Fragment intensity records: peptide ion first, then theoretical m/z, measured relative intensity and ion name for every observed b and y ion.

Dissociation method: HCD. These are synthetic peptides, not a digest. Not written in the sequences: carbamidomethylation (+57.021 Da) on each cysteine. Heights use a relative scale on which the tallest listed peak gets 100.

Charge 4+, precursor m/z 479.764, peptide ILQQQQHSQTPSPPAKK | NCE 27
Masse 147.113 Int. 11 [y_1];
Masse 227.175 Int. 36 [b_2];
Masse 242.150 Int. 13 [y_7+++];
Masse 270.679 Int. 50 [y_5++];
Masse 275.208 Int. 5 [y_2];
Masse 346.245 Int. 4 [y_3];
Masse 355.234 Int. 8 [b_3];
Masse 362.721 Int. 28 [y_7++];
Masse 413.245 Int. 5 [y_8++];
Masse 443.298 Int. 61 [y_4];
Masse 482.254 Int. 1 [b_8++];
Masse 483.293 Int. 2 [b_4];
Masse 520.790 Int. 3 [y_10++];
Masse 521.274 Int. 7 [y_14+++];
Masse 540.350 Int. 100 [y_5];
Masse 546.283 Int. 18 [b_9++];
Masse 563.960 Int. 47 [y_15+++];
Masse 589.320 Int. 4 [y_11++];
Masse 590.648 Int. 4 [b_16+++];
Masse 596.807 Int. 51 [b_10++];
Masse 601.655 Int. 33 [y_16+++];
Masse 611.351 Int. 2 [b_5];
Masse 627.382 Int. 18 [y_6];
Masse 645.333 Int. 3 [b_11++];
Masse 653.349 Int. 5 [y_12++];
Masse 688.849 Int. 9 [b_12++];
Masse 717.378 Int. 11 [y_13++];
Masse 724.435 Int. 48 [y_7];
Masse 781.408 Int. 14 [y_14++];
Masse 825.483 Int. 8 [y_8];
Masse 845.437 Int. 2 [y_15++];
Masse 876.469 Int. 1 [b_7];
Masse 953.541 Int. 1 [y_9];
Masse 1040.573 Int. 1 [y_10];
Masse 1091.559 Int. 3 [b_9];
Masse 1192.607 Int. 4 [b_10]

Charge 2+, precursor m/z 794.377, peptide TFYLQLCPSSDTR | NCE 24
Masse 175.119 Int. 3 [y_1];
Masse 249.123 Int. 45 [b_2];
Masse 276.167 Int. 15 [y_2];
Masse 391.194 Int. 3 [y_3];
Masse 412.187 Int. 58 [b_3];
Masse 525.271 Int. 15 [b_4];
Masse 532.245 Int. 7 [y_9++];
Masse 565.258 Int. 4 [y_5];
Masse 588.788 Int. 4 [y_10++];
Masse 653.329 Int. 20 [b_5];
Masse 662.310 Int. 96 [y_6];
Masse 670.319 Int. 23 [y_11++];
Masse 743.853 Int. 3 [y_12++];
Masse 766.413 Int. 18 [b_6];
Masse 822.341 Int. 100 [y_7];
Masse 926.444 Int. 9 [b_7];
Masse 935.425 Int. 81 [y_8];
Masse 1063.484 Int. 60 [y_9];
Masse 1176.568 Int. 32 [y_10];
Masse 1339.631 Int. 23 [y_11]

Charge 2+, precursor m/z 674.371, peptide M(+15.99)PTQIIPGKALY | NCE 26
Masse 182.081 Int. 9 [y_1];
Masse 245.095 Int. 17 [b_2];
Masse 295.165 Int. 9 [y_2];
Masse 346.143 Int. 6 [b_3];
Masse 474.202 Int. 11 [b_4];
Masse 527.292 Int. 31 [b_10++];
Masse 552.327 Int. 3 [y_10++];
Masse 583.834 Int. 20 [b_11++];
Masse 587.286 Int. 23 [b_5];
Masse 600.853 Int. 3 [y_11++];
Masse 648.372 Int. 100 [y_6];
Masse 700.370 Int. 66 [b_6];
Masse 761.456 Int. 26 [y_7];
Masse 874.540 Int. 11 [y_8];
Masse 1002.598 Int. 6 [y_9];
Masse 1053.576 Int. 6 [b_10];
Masse 1103.646 Int. 6 [y_10]

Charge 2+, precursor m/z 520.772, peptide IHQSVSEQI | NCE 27
Masse 132.102 Int. 68 [y_1];
Masse 251.150 Int. 33 [b_2];
Masse 260.160 Int. 35 [y_2];
Masse 379.209 Int. 28 [b_3];
Masse 391.196 Int. 38 [b_7++];
Masse 455.225 Int. 24 [b_8++];
Masse 466.241 Int. 23 [b_4];
Masse 565.309 Int. 91 [b_5];
Masse 652.341 Int. 68 [b_6];
Masse 781.384 Int. 93 [b_7];
Masse 909.442 Int. 100 [b_8]

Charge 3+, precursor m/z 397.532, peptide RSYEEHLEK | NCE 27
Masse 147.113 Int. 36 [y_1];
Masse 244.140 Int. 7 [b_2];
Masse 263.653 Int. 27 [y_4++];
Masse 276.155 Int. 13 [y_2];
Masse 328.174 Int. 18 [y_5++];
Masse 389.239 Int. 32 [y_3];
Masse 401.678 Int. 100 [b_6++];
Masse 407.204 Int. 36 [b_3];
Masse 458.220 Int. 29 [b_7++];
Masse 522.741 Int. 47 [b_8++];
Masse 526.298 Int. 20 [y_4];
Masse 536.246 Int. 66 [b_4];
Masse 655.341 Int. 13 [y_5];
Masse 665.289 Int. 71 [b_5];
Masse 802.348 Int. 28 [b_6]

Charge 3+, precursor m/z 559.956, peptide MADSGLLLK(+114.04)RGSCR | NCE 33
Masse 175.119 Int. 3 [y_1];
Masse 203.085 Int. 9 [b_2];
Masse 318.112 Int. 4 [b_3];
Masse 405.144 Int. 1 [b_4];
Masse 439.225 Int. 2 [y_6++];
Masse 479.203 Int. 2 [y_4];
Masse 495.767 Int. 5 [y_7++];
Masse 552.309 Int. 10 [y_8++];
Masse 608.851 Int. 6 [y_9++];
Masse 637.362 Int. 23 [y_10++];
Masse 672.359 Int. 3 [b_12++];
Masse 680.878 Int. 57 [y_11++];
Masse 738.391 Int. 100 [y_12++];
Masse 773.910 Int. 82 [y_13++]

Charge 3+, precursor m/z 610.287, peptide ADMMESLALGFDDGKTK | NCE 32
Masse 147.113 Int. 6 [y_1];
Masse 187.071 Int. 25 [b_2];
Masse 248.160 Int. 7 [y_2];
Masse 318.112 Int. 20 [b_3];
Masse 405.703 Int. 2 [y_7++];
Masse 433.277 Int. 13 [y_4];
Masse 434.214 Int. 8 [y_8++];
Masse 490.756 Int. 11 [y_9++];
Masse 526.275 Int. 8 [y_10++];
Masse 548.304 Int. 14 [y_5];
Masse 582.817 Int. 2 [y_11++];
Masse 626.333 Int. 14 [y_12++];
Masse 663.331 Int. 18 [y_6];
Masse 690.854 Int. 27 [y_13++];
Masse 756.374 Int. 30 [y_14++];
Masse 810.399 Int. 21 [y_7];
Masse 821.894 Int. 13 [y_15++];
Masse 867.421 Int. 100 [y_8];
Masse 879.408 Int. 7 [y_16++];
Masse 980.505 Int. 50 [y_9];
Masse 1051.542 Int. 43 [y_10];
Masse 1164.626 Int. 8 [y_11];
Masse 1251.658 Int. 8 [y_12]

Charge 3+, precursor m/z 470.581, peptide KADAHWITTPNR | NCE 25
Masse 175.119 Int. 3 [y_1];
Masse 193.611 Int. 3 [y_3++];
Masse 244.135 Int. 2 [y_4++];
Masse 262.135 Int. 6 [b_5++];
Masse 315.166 Int. 4 [b_3];
Masse 351.201 Int. 1 [y_6++];
Masse 355.174 Int. 48 [b_6++];
Masse 386.215 Int. 25 [y_3];
Masse 411.716 Int. 26 [b_7++];
Masse 444.240 Int. 7 [y_7++];
Masse 462.240 Int. 9 [b_8++];
Masse 487.262 Int. 21 [y_4];
Masse 512.770 Int. 8 [y_8++];
Masse 523.262 Int. 46 [b_5];
Masse 548.288 Int. 10 [y_9++];
Masse 588.310 Int. 100 [y_5];
Masse 605.802 Int. 12 [y_10++];
Masse 641.320 Int. 39 [y_11++];
Masse 701.394 Int. 31 [y_6];
Masse 709.342 Int. 11 [b_6];
Masse 822.426 Int. 1 [b_7];
Masse 887.473 Int. 7 [y_7]

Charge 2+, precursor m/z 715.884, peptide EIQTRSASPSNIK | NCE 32
Masse 147.113 Int. 7 [y_1];
Masse 260.197 Int. 4 [y_2];
Masse 374.240 Int. 2 [y_3];
Masse 558.325 Int. 5 [y_5];
Masse 586.289 Int. 2 [b_11++];
Masse 594.820 Int. 2 [y_11++];
Masse 628.341 Int. 2 [b_5];
Masse 642.831 Int. 2 [b_12++];
Masse 645.357 Int. 2 [y_6];
Masse 651.362 Int. 4 [y_12++];
Masse 715.373 Int. 70 [b_6];
Masse 716.394 Int. 100 [y_7];
Masse 786.410 Int. 3 [b_7];
Masse 873.442 Int. 11 [b_8];
Masse 1057.527 Int. 5 [b_10];
Masse 1060.575 Int. 1 [y_10];
Masse 1171.570 Int. 13 [b_11];
Masse 1188.633 Int. 2 [y_11];
Masse 1284.654 Int. 5 [b_12]

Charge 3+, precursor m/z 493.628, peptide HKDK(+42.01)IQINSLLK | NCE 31
Masse 147.113 Int. 52 [y_1];
Masse 260.197 Int. 40 [y_2];
Masse 266.161 Int. 10 [b_2];
Masse 276.150 Int. 38 [b_4++];
Masse 332.692 Int. 46 [b_5++];
Masse 344.224 Int. 3 [y_6++];
Masse 373.281 Int. 9 [y_3];
Masse 381.188 Int. 6 [b_3];
Masse 396.722 Int. 32 [b_6++];
Masse 408.253 Int. 3 [y_7++];
Masse 453.264 Int. 13 [b_7++];
Masse 460.313 Int. 27 [y_4];
Masse 510.285 Int. 10 [b_8++];
Masse 551.294 Int. 43 [b_4];
Masse 553.801 Int. 30 [b_9++];
Masse 574.356 Int. 83 [y_5];
Masse 610.343 Int. 8 [b_10++];
Masse 664.378 Int. 31 [b_5];
Masse 666.885 Int. 2 [b_11++];
Masse 671.409 Int. 10 [y_11++];
Masse 687.440 Int. 100 [y_6];
Masse 792.436 Int. 20 [b_6];
Masse 815.499 Int. 59 [y_7];
Masse 905.520 Int. 6 [b_7];
Masse 928.583 Int. 4 [y_8];
Masse 1106.595 Int. 3 [b_9];
Masse 1219.679 Int. 2 [b_10]

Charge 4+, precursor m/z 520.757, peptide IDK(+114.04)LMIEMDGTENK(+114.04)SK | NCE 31
Masse 147.113 Int. 31 [y_1];
Masse 229.118 Int. 50 [b_2];
Masse 234.145 Int. 56 [y_2];
Masse 410.712 Int. 10 [y_6++];
Masse 439.222 Int. 12 [y_7++];
Masse 471.256 Int. 38 [b_3];
Masse 476.283 Int. 40 [y_3];
Masse 496.736 Int. 24 [y_8++];
Masse 562.256 Int. 27 [y_9++];
Masse 584.340 Int. 49 [b_4];
Masse 590.326 Int. 82 [y_4];
Masse 602.291 Int. 28 [b_9++];
Masse 626.777 Int. 11 [y_10++];
Masse 683.319 Int. 11 [y_11++];
Masse 715.381 Int. 100 [b_5];
Masse 719.368 Int. 59 [y_5];
Masse 805.382 Int. 6 [y_13++];
Masse 820.416 Int. 23 [y_6];
Masse 828.465 Int. 26 [b_6];
Masse 877.437 Int. 49 [y_7];
Masse 957.507 Int. 12 [b_7];
Masse 992.464 Int. 59 [y_8];
Masse 1123.505 Int. 21 [y_9];
Masse 1252.547 Int. 5 [y_10]

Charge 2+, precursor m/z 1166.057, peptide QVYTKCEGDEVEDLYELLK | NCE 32
Masse 147.113 Int. 80 [y_1];
Masse 228.134 Int. 98 [b_2];
Masse 260.197 Int. 100 [y_2];
Masse 373.281 Int. 76 [y_3];
Masse 391.198 Int. 45 [b_3];
Masse 502.324 Int. 81 [y_4];
Masse 665.387 Int. 79 [y_5];
Masse 777.325 Int. 63 [b_13++];
Masse 778.471 Int. 61 [y_6];
Masse 833.867 Int. 28 [b_14++];
Masse 893.498 Int. 40 [y_7];
Masse 970.961 Int. 36 [y_16++];
Masse 1022.540 Int. 29 [y_8];
Masse 1052.493 Int. 78 [y_17++];
Masse 1081.462 Int. 35 [b_9];
Masse 1121.609 Int. 39 [y_9];
Masse 1250.651 Int. 35 [y_10];
Masse 1422.700 Int. 70 [y_12];
Masse 1711.773 Int. 87 [y_14];
Masse 1839.868 Int. 43 [y_15];
Masse 1940.916 Int. 23 [y_16]